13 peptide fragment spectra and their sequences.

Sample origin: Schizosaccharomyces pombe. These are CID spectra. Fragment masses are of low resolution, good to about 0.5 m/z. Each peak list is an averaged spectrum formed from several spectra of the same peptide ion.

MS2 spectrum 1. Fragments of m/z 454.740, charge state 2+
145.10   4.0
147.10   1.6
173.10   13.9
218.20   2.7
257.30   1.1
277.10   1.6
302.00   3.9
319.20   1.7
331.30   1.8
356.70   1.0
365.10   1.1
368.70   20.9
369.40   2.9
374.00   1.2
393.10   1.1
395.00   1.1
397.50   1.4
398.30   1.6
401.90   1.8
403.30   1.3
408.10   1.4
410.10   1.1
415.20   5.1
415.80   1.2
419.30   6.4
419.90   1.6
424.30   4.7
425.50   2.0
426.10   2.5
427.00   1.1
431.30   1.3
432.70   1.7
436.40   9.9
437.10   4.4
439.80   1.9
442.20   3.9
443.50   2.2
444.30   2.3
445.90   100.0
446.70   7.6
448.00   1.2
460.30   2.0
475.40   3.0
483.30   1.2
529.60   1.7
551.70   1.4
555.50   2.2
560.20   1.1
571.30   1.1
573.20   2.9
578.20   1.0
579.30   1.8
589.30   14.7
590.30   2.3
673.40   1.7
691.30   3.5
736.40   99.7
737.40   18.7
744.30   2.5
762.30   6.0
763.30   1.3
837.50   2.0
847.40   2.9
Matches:
- ATFEELAK (confidence 99%)
Modifications: none; Backbone bonds with an ion: 6 of 7; Stretches of unproven order: E5-L6
Marked peaks: 445.90 = precursor-H2O++, 736.40 = y6, 368.70 = y6++, 737.40 = y6 iso1, 589.30 = y5, 173.10 = b2, 419.30 = y7++, 762.30 = b7, 145.10 = a2, 442.20 = y4-H2O, 302.00 = b3-H2O, 691.30 = b6, 218.20 = y2, 744.30 = b7-H2O, 590.30 = y5 iso1, 460.30 = y4, 763.30 = b7 iso1

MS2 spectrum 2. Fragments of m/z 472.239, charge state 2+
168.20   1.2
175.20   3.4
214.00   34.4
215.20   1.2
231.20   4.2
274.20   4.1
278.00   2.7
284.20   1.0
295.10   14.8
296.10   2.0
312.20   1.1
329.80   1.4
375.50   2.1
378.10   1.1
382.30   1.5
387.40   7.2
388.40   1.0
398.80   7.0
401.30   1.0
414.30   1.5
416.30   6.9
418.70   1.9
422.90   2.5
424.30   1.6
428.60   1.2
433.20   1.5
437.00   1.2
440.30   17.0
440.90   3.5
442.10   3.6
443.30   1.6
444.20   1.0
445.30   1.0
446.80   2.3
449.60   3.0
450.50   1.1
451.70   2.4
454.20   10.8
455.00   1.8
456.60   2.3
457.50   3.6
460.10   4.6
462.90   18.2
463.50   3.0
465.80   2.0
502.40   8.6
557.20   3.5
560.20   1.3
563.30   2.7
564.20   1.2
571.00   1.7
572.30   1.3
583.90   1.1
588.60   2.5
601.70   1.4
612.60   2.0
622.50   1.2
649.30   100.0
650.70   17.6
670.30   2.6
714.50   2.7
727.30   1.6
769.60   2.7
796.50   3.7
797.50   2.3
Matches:
- FM[Oxidation]FDIVR (confidence 99%)
Modifications: oxidation on M2; Backbone bonds with an ion: 6 of 6; Stretches of unproven order: none
Marked peaks: 649.30 = y5, 462.90 = precursor-H2O++, 295.10 = b2, 502.40 = y4, 387.40 = y3, 398.80 = y6++, 274.20 = y2, 796.50 = y6, 442.10 = b3, 557.20 = b4, 175.20 = y1, 769.60 = b6, 670.30 = b5, 797.50 = y6 iso1, 388.40 = y3 iso1

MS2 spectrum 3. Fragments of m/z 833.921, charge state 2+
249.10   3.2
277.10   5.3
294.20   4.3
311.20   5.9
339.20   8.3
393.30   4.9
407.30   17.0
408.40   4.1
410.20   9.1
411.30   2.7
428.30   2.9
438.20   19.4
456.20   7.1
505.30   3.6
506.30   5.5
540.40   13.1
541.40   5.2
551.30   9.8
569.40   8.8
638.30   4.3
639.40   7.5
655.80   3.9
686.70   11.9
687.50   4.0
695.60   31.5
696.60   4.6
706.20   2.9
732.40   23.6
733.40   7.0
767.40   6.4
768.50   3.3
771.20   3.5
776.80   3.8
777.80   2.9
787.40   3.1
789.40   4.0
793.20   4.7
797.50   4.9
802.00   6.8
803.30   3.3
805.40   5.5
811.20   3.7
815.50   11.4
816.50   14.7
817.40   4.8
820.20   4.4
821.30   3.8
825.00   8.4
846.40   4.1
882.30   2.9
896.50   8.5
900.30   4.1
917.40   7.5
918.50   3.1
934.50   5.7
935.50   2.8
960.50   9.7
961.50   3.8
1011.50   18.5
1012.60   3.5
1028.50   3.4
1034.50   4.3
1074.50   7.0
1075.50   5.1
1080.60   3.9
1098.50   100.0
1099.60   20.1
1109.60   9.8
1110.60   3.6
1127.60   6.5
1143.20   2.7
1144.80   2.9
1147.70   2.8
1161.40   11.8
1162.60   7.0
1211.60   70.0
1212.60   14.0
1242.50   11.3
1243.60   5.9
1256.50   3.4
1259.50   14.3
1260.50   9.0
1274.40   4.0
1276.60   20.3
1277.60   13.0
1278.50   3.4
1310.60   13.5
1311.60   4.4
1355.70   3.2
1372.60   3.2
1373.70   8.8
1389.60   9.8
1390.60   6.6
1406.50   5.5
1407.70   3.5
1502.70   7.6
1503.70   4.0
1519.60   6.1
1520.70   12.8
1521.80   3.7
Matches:
- EGGLVISDEQVM[Oxidation]VFK (confidence 99%)
Modifications: oxidation on M12; Backbone bonds with an ion: 11 of 14; Stretches of unproven order: E1-L4
Marked peaks: 1098.50 = y9, 1211.60 = y10, 1099.60 = y9 iso1, 438.20 = b5-H2O, 1011.50 = y8, 1212.60 = y10 iso1, 1310.60 = y11, 540.40 = y4, 1520.70 = b14, 551.30 = b6-H2O, 1109.60 = b11-H2O, 569.40 = b6, 1373.70 = b13, 896.50 = y7, 825.00 = precursor-H2O++, 339.20 = b4-H2O, 1502.70 = b14-H2O, 639.40 = y5, 456.20 = b5, 1127.60 = b11, 767.40 = y6, 277.10 = y2-NH3, 393.30 = y3, 1311.60 = y11 iso1, 294.20 = y2, 638.30 = b7-H2O, 655.80 = y11++, 1521.80 = b14 iso1, 1012.60 = y8 iso1, 1256.50 = b12-H2O, 1028.50 = b10, 768.50 = y6 iso1, 1355.70 = b13-H2O, 428.30 = a5

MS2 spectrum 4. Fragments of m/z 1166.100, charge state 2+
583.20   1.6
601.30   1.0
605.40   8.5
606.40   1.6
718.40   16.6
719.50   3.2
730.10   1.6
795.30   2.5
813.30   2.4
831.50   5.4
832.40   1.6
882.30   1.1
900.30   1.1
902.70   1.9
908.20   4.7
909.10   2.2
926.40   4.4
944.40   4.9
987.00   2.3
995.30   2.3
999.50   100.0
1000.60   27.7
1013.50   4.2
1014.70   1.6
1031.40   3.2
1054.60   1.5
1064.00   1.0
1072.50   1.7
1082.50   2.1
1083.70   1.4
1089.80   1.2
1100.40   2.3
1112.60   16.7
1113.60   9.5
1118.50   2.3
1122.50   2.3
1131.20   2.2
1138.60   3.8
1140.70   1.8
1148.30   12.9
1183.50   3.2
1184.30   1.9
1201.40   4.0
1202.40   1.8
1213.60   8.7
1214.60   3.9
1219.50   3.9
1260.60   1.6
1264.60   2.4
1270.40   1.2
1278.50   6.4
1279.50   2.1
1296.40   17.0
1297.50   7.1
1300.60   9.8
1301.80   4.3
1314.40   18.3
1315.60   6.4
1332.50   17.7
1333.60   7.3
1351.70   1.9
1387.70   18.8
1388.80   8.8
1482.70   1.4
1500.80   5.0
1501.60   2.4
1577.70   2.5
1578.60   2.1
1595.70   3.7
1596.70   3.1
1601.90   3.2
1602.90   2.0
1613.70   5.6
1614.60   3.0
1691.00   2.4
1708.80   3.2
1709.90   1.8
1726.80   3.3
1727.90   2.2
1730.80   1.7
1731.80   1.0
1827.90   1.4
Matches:
- EIDGGEETLSSTLPAIITTDLR (confidence 99%)
Modifications: none; Backbone bonds with an ion: 10 of 21; Stretches of unproven order: E1-E7, T8-L9, P14-A15, T19-R22
Marked peaks: 999.50 = y9, 1000.60 = y9 iso1, 1387.70 = y13, 1314.40 = b13-H2O, 1332.50 = b13, 1112.60 = y10, 718.40 = y6, 1300.60 = y12, 1113.60 = y10 iso1, 1388.80 = y13 iso1, 1213.60 = y11, 605.40 = y5, 1333.60 = b13 iso1, 1315.60 = b13-H2O iso1, 1613.70 = b16, 831.50 = y7, 944.40 = b9, 926.40 = b9-H2O, 1013.50 = b10-H2O, 1201.40 = b12-H2O, 1219.50 = b12, 1214.60 = y11 iso1, 1595.70 = b16-H2O, 1726.80 = b17, 1031.40 = b10, 719.50 = y6 iso1, 1601.90 = y15, 1708.80 = b17-H2O, 1596.70 = b16-H2O iso1, 1614.60 = b16 iso1, 813.30 = b8-H2O, 1118.50 = b11, 1100.40 = b11-H2O, 1727.90 = b17 iso1, 1602.90 = y15 iso1, 1709.90 = b17-H2O iso1, 1202.40 = b12-H2O iso1, 832.40 = y7 iso1, 606.40 = y5 iso1, 1827.90 = b18

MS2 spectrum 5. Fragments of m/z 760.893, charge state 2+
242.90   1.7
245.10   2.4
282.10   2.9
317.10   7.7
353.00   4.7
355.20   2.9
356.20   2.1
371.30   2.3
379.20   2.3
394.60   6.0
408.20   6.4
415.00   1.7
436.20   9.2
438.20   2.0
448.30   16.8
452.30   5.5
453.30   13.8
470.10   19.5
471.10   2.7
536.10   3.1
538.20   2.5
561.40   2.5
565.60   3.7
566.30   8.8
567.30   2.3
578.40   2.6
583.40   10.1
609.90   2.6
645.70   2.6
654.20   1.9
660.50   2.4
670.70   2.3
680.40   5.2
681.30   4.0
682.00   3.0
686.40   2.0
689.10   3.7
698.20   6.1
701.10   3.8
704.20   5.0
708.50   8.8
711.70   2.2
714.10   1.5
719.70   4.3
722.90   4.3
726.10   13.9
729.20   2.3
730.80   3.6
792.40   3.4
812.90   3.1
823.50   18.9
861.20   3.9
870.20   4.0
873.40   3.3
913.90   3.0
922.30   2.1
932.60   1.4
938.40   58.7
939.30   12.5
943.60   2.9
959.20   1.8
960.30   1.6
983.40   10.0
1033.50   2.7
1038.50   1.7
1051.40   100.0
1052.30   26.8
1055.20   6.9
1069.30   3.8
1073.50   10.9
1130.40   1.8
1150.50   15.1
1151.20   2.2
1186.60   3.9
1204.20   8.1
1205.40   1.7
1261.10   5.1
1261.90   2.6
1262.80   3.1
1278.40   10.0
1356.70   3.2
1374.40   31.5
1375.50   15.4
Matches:
- GGQQVIDDFLMGIK (confidence 99%)
Modifications: none; Backbone bonds with an ion: 10 of 13; Stretches of unproven order: G1-Q3, G12-I13
Marked peaks: 1051.40 = y9, 938.40 = y8, 1374.40 = b13, 1052.30 = y9 iso1, 470.10 = b5, 823.50 = y7, 448.30 = y4, 1375.50 = b13 iso1, 1150.50 = y10, 453.30 = b5-NH3, 939.30 = y8 iso1, 1073.50 = b10, 583.40 = b6, 1278.40 = y11, 566.30 = b6-NH3, 708.50 = y6, 1204.20 = b11, 317.10 = y3, 698.20 = b7, 353.00 = b4-H2O, 1356.70 = b13-H2O, 471.10 = b5 iso1, 1033.50 = y9-H2O, 561.40 = y5, 567.30 = b6-NH3 iso1

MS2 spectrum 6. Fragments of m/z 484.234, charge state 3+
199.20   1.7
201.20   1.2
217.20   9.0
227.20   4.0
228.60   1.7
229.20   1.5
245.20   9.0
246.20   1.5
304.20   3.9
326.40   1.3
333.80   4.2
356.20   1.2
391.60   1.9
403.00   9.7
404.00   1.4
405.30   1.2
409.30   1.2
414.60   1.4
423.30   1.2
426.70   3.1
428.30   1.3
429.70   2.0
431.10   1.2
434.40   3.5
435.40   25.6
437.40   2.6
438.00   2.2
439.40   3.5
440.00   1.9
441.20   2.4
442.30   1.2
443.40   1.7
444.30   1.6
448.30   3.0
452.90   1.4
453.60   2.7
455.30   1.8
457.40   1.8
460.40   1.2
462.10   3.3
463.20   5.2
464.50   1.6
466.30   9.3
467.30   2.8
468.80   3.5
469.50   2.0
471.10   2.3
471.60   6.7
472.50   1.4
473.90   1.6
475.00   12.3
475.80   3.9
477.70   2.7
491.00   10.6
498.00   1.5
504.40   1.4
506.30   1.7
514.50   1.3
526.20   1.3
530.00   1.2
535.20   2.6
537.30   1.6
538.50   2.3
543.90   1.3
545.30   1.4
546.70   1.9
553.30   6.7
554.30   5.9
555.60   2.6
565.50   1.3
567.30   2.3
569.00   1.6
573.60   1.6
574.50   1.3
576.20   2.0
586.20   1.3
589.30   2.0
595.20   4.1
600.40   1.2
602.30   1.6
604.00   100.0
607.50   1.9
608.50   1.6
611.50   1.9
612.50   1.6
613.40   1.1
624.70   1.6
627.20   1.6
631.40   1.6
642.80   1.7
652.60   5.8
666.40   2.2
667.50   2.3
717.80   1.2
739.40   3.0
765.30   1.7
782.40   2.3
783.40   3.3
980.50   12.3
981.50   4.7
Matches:
- DEPEKLMSPYNK (confidence 98%)
Modifications: none; Backbone bonds with an ion: 4 of 11; Stretches of unproven order: D1-E2, K5-L6, M7-K12
Marked peaks: 604.00 = y10++, 980.50 = y8, 491.00 = y8++, 403.00 = y10+++, 245.20 = b2, 217.20 = a2, 981.50 = y8 iso1, 227.20 = b2-H2O, 739.40 = y6, 555.60 = y9++

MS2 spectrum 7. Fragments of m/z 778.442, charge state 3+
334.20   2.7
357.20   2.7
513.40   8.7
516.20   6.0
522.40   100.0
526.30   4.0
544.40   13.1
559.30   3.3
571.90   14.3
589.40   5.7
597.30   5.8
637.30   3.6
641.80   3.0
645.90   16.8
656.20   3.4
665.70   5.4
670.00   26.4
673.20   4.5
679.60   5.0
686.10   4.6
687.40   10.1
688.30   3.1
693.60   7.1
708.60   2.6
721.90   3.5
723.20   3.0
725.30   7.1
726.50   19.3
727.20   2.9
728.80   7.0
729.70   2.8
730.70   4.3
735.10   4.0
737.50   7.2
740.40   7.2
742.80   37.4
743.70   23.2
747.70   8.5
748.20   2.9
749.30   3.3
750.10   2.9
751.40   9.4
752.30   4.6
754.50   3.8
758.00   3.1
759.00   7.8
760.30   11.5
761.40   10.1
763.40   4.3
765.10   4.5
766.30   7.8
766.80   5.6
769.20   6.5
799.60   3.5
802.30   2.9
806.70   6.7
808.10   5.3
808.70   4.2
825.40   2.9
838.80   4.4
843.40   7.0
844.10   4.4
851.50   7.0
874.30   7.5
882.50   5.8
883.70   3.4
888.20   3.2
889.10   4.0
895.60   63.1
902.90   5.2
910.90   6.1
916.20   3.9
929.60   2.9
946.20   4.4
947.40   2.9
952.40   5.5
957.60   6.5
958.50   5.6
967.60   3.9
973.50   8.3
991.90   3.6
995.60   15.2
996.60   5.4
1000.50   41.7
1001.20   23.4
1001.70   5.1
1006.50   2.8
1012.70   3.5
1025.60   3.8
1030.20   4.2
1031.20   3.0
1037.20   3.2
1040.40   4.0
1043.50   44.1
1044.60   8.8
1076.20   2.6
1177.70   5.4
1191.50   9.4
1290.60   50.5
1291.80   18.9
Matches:
- GLYPLPLQLPVVPGSDGAGIIEK (confidence 99%)
Modifications: none; Backbone bonds with an ion: 10 of 22; Stretches of unproven order: G1-Y3, P4-L5, P6-L7, P10-V11, P13-D16, G17-A18, G19-I20, I21-K23
Marked peaks: 522.40 = y11++, 895.60 = y18++, 1290.60 = b12, 1043.50 = y11, 1000.50 = y20++, 670.00 = y14++, 726.50 = y15++, 645.90 = b12++, 995.60 = b9, 571.90 = y12++, 544.40 = b5, 687.40 = y7, 1191.50 = b11, 1044.60 = y11 iso1, 513.40 = y11-H2O++, 973.50 = b20++, 882.50 = b8, 996.60 = b9 iso1, 754.50 = b7, 559.30 = y5, 688.30 = y7 iso1, 334.20 = b3

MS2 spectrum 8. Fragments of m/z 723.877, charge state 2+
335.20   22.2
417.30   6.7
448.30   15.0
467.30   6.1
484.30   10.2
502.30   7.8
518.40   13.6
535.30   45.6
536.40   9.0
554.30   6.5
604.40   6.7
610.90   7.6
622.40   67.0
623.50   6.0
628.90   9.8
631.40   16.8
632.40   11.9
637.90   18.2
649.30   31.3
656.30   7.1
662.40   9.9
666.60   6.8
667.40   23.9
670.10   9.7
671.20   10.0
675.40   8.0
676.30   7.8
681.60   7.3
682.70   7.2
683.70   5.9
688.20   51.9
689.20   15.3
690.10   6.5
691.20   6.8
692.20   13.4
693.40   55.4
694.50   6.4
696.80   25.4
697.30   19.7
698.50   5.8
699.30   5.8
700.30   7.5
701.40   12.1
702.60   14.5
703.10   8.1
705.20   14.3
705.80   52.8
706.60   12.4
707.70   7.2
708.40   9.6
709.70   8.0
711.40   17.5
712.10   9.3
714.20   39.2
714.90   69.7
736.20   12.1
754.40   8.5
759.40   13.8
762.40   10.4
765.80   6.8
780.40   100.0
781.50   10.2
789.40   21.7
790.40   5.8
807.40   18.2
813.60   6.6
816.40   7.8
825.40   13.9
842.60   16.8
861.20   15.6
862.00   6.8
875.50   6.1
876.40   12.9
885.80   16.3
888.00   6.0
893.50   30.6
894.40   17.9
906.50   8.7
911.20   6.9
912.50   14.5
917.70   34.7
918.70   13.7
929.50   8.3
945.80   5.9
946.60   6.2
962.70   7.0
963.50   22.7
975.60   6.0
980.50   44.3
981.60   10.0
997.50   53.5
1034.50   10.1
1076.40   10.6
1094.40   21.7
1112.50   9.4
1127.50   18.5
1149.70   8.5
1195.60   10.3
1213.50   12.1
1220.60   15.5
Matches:
- ATFFSISASSLTSK (confidence 99%)
Modifications: none; Backbone bonds with an ion: 11 of 13; Stretches of unproven order: T12-K14
Marked peaks: 780.40 = y8, 714.90 = precursor-H2O++, 622.40 = y6, 693.40 = y7, 688.20 = y13++, 535.30 = y5, 980.50 = y10, 649.30 = b6-H2O, 893.50 = y9, 667.40 = b6, 963.50 = y10-NH3, 335.20 = y3, 1127.50 = y11, 637.90 = y12++, 807.40 = b8-H2O, 448.30 = y4, 912.50 = b9, 825.40 = b8, 762.40 = y8-H2O, 1195.60 = b12-H2O, 781.50 = y8 iso1, 981.60 = y10 iso1, 1112.50 = b11, 536.40 = y5 iso1, 754.40 = b7, 675.40 = y7-H2O, 604.40 = y6-H2O, 554.30 = b5, 694.50 = y7 iso1, 467.30 = b4, 875.50 = y9-H2O, 623.50 = y6 iso1

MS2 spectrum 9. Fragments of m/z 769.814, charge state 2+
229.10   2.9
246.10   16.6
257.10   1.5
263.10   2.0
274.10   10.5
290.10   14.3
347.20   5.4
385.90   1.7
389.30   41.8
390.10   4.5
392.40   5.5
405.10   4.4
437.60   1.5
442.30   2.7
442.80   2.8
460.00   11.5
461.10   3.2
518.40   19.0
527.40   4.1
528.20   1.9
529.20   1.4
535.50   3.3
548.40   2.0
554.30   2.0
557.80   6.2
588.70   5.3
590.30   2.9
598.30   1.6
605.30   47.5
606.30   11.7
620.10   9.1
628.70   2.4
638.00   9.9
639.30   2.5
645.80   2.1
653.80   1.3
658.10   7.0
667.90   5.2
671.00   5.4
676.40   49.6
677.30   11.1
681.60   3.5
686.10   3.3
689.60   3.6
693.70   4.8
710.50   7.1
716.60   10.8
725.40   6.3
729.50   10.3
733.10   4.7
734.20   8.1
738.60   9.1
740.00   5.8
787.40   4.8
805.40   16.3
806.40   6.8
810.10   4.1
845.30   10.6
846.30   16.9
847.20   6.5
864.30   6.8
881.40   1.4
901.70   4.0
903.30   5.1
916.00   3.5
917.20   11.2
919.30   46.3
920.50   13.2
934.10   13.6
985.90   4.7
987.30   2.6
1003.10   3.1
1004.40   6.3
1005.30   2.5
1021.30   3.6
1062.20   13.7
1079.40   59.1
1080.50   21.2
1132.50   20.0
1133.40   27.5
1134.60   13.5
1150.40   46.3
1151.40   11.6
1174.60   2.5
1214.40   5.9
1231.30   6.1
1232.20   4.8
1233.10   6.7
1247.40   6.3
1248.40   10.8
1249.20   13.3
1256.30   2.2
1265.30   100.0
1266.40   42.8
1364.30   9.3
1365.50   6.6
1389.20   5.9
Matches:
- C[Carbamidomethyl]IDAC[Carbamidomethyl]NEASEVDR (confidence 99%)
Modifications: carbamidomethylation on C1 and carbamidomethylation on C5; Backbone bonds with an ion: 10 of 12; Stretches of unproven order: C1-I2, E10-V11
Marked peaks: 1265.30 = y11, 1079.40 = y9, 676.40 = y6, 605.30 = y5, 919.30 = y8, 1150.40 = y10, 1266.40 = y11 iso1, 389.30 = y3 or b3, 1133.40 = b10-NH3 or y10-NH3, 1080.50 = y9 iso1, 1132.50 = b10-H2O or y10-H2O, 518.40 = y4, 846.30 = b7-NH3, 246.10 = a2, 805.40 = y7, 290.10 = y2, 934.10 = b8, 1249.20 = b11, 606.30 = y5 iso1, 1151.40 = y10 iso1, 460.00 = b4, 917.20 = b8-NH3, 677.30 = y6 iso1, 1248.40 = y11-NH3, 845.30 = b7-H2O, 274.10 = b2, 1364.30 = b12, 620.10 = b5, 734.20 = b6, 806.40 = y7 iso1, 1365.50 = b12 iso1, 847.20 = b7-NH3 iso1, 1004.40 = b9-NH3, 1247.40 = y11-H2O, 1231.30 = b11-H2O, 1232.20 = b11-H2O iso1, 787.40 = y7-H2O, 1021.30 = b9, 461.10 = b4 iso1, 1005.30 = b9-NH3 iso1

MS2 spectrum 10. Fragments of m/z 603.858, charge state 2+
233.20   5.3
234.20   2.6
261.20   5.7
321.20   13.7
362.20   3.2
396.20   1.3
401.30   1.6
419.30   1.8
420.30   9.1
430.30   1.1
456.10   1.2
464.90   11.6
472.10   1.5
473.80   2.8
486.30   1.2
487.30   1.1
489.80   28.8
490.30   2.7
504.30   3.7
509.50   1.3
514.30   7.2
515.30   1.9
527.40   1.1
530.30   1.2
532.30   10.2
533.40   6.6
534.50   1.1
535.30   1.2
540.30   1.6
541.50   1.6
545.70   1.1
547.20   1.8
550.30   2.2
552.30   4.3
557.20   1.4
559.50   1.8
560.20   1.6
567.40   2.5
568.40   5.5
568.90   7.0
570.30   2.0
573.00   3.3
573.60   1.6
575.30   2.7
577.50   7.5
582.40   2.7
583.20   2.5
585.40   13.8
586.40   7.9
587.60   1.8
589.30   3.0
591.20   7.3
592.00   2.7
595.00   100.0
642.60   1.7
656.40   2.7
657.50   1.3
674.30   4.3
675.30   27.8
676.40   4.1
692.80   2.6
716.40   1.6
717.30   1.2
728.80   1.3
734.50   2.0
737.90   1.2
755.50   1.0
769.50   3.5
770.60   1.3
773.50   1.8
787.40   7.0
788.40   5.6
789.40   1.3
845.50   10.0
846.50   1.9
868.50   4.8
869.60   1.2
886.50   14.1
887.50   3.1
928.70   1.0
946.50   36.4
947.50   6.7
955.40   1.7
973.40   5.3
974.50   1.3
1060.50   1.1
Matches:
- FLTGIAALVSSK (confidence 99%)
Modifications: none; Backbone bonds with an ion: 7 of 11; Stretches of unproven order: F1-L2, G4-I5, S11-K12
Marked peaks: 595.00 = precursor-H2O++, 946.50 = y10, 675.30 = y7, 886.50 = b9, 585.40 = b6-H2O, 321.20 = y3, 464.90 = y10-H2O++, 532.30 = b5, 845.50 = y9, 420.30 = y4, 514.30 = b5-H2O, 787.40 = b8, 947.50 = y10 iso1, 261.20 = b2, 233.20 = a2, 973.40 = b10, 868.50 = b9-H2O, 674.30 = b7, 676.40 = y7 iso1, 504.30 = a5, 769.50 = b8-H2O, 362.20 = b3, 887.50 = b9 iso1, 473.80 = y10++, 656.40 = b7-H2O, 575.30 = a6, 846.50 = y9 iso1, 770.60 = b8-H2O iso1, 974.50 = b10 iso1, 657.50 = b7-H2O iso1, 869.60 = b9-H2O iso1

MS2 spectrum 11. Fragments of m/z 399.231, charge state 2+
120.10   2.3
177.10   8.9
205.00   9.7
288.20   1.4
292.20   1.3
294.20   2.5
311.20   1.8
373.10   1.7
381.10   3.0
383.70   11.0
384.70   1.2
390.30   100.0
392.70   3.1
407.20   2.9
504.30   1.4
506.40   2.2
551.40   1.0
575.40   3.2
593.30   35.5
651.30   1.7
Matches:
- GFSVIFK (confidence 99%)
Modifications: none; Backbone bonds with an ion: 5 of 6; Stretches of unproven order: G1-F2
Marked peaks: 390.30 = precursor-H2O++, 593.30 = y5, 205.00 = b2, 177.10 = a2, 575.40 = y5-H2O, 407.20 = y3, 294.20 = y2, 120.10 = imm(F), 506.40 = y4, 651.30 = b6, 504.30 = b5

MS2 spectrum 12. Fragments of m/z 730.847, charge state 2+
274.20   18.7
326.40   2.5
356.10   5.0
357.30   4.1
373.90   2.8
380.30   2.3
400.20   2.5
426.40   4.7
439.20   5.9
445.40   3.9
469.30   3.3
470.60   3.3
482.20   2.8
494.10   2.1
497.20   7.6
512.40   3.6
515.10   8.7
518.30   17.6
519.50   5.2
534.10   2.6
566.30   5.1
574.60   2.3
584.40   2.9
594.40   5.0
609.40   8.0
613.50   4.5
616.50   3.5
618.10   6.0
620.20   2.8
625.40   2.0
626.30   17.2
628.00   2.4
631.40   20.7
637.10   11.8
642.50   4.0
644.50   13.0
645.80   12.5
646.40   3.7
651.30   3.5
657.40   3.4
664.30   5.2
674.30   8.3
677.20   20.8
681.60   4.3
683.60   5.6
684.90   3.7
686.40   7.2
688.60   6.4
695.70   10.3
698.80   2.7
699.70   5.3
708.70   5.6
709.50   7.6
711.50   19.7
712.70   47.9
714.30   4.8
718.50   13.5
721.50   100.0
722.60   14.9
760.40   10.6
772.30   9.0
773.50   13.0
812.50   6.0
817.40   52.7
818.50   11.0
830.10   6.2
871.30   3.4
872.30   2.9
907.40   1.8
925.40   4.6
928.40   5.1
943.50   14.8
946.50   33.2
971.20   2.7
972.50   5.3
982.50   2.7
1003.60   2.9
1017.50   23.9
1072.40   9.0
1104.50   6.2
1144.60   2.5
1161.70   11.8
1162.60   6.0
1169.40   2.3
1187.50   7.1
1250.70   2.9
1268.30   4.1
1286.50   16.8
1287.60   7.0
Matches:
- GIEGSAEGEIEDVR (confidence 99%)
Modifications: none; Backbone bonds with an ion: 12 of 13; Stretches of unproven order: G1-I2
Marked peaks: 721.50 = precursor-H2O++, 817.40 = y7, 946.50 = y8, 1017.50 = y9, 631.40 = y5, 274.20 = y2, 518.30 = y4, 626.30 = b7-H2O, 1286.50 = b13, 943.50 = b10, 645.80 = y12++, 1161.70 = y11, 818.50 = y7 iso1, 760.40 = y6, 1072.40 = b11, 497.20 = b6-H2O, 1187.50 = b12, 1287.60 = b13 iso1, 1104.50 = y10, 1162.60 = y11 iso1, 928.40 = y8-H2O, 925.40 = b10-H2O, 1144.60 = y11-NH3

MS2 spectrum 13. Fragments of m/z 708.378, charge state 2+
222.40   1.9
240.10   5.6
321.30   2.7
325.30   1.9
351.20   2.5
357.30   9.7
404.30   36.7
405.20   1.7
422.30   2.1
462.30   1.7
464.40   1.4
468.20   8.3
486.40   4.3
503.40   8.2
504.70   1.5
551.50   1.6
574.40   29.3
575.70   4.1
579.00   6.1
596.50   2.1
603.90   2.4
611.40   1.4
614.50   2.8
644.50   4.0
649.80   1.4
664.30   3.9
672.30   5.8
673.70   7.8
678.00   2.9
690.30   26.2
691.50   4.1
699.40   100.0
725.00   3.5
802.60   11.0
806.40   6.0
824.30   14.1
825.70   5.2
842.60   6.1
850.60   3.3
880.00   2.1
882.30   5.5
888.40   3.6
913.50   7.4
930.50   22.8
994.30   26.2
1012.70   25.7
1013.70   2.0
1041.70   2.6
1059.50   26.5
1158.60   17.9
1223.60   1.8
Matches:
- EKVEQEVAVTQR (confidence 99%)
Modifications: none; Backbone bonds with an ion: 7 of 11; Stretches of unproven order: E1-K2, E6-V7, T10-R12
Marked peaks: 699.40 = precursor-H2O++, 404.30 = y3, 574.40 = y5, 1059.50 = y9, 1012.70 = b9, 930.50 = y8, 1158.60 = y10, 824.30 = b7-H2O, 802.60 = y7, 357.30 = b3, 468.20 = b4-H2O, 503.40 = y4, 842.60 = b7, 240.10 = b2-H2O, 614.50 = b5, 1041.70 = y9-H2O, 596.50 = b5-H2O, 1013.70 = b9 iso1, 405.20 = y3 iso1